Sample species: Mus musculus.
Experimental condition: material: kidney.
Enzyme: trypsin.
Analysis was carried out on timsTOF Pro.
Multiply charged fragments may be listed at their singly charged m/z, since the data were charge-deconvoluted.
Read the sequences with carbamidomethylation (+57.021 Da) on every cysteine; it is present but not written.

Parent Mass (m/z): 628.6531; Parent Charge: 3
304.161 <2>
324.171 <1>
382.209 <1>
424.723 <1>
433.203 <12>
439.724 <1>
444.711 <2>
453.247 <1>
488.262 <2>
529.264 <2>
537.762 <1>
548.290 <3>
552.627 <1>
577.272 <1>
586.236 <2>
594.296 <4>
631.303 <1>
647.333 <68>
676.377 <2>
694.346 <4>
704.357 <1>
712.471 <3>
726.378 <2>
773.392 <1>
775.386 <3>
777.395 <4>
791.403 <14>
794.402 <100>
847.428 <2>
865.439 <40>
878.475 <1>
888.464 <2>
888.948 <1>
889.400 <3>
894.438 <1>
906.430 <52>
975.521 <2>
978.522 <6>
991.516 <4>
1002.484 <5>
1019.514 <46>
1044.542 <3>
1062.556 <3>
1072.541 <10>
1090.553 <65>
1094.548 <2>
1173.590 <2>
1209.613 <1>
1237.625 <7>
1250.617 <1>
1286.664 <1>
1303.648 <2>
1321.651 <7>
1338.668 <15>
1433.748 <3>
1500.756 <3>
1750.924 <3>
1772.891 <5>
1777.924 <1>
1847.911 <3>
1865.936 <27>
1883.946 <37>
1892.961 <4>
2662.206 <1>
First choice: DPHLNK[hydroxyisobutyryl]DLAFTLEER
Probability: 0.90
Modified residues: hydroxyisobutyrylation on K6; Calculated mass: 1882.9425 Da; Mass error: -2.7 ppm; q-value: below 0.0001; From protein: NADP-dependent malic enzyme (Me1, P06801); Precursor neutral mass: 1882.937 Da
Peak assignments: y2 (304.161) | y5^2+ (324.171) | y3 (433.203) | b7-H2O^2+ (444.711) | y4-NH3 (529.264) | b5 (577.272) | y5 (647.333) | int PHLNK[hydroxyisobutyryl] (676.377) | b12^2+ (726.378) | b6-H2O (773.392) | b6 (791.403) | y6 (794.402) | y7-H2O (847.428) | y7 (865.439) | b7-NH3 (889.400) | b7 (906.430) | y8 (978.522) | a8 (991.516) | b8-NH3 (1002.484) | b8 (1019.514) | a9 (1062.556) | b9-H2O (1072.541) | b9 (1090.553) | b10 (1237.625) | b11-NH3 (1321.651) | b11 (1338.668) | b12-H2O (1433.748) | y14-H2O (1750.924) | p (1883.946)